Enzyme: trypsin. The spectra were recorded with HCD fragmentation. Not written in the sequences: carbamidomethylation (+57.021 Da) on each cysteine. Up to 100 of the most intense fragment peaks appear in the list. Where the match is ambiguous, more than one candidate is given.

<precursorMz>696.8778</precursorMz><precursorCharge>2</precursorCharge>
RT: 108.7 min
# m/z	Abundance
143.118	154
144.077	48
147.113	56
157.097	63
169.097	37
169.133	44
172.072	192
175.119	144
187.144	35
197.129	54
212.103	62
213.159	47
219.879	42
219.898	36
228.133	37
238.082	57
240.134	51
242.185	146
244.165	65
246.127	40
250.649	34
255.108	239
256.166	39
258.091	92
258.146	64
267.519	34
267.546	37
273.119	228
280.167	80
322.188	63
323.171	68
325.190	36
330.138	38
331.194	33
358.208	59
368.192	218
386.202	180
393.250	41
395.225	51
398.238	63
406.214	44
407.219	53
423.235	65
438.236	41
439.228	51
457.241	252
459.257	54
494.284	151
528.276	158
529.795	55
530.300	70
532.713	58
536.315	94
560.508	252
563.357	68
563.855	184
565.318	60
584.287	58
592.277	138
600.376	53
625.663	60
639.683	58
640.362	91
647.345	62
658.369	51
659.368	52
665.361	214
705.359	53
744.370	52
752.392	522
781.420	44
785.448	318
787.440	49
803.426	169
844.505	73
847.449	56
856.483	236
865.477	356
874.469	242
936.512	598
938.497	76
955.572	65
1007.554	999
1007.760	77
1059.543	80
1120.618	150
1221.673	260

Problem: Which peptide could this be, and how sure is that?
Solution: [Carbamyl]-QTIAAISELTFR
Conf.: near certain

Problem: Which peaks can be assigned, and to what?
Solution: 144.08: a1, 172.07: b1, 175.12: y1, 255.11: b2-H2O, 256.17: int IAA, 273.12: b2, 322.19: y2, 358.21: a3, 368.19: b3-H2O, 386.20: b3, 423.24: y3, 439.23: b4-H2O, 457.24: b4, 528.28: b5, 536.32: y4, 647.35: y5-H2O, 665.36: y5, 752.39: y6, 865.48: y7, 936.51: y8, 1007.55: y9, 1221.67: y11

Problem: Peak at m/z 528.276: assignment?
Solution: m/z 528.276 is b5: the first 5 residues (QTIAA), charge 1+.

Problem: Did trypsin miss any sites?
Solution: No missed sites.

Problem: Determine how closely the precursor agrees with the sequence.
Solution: The theoretical value, m/z 696.8777, yields a relative error of +0.1 ppm.

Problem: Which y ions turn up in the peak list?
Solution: y1, y2, y3, y4, y5, y6, y7, y8, y9 and y11.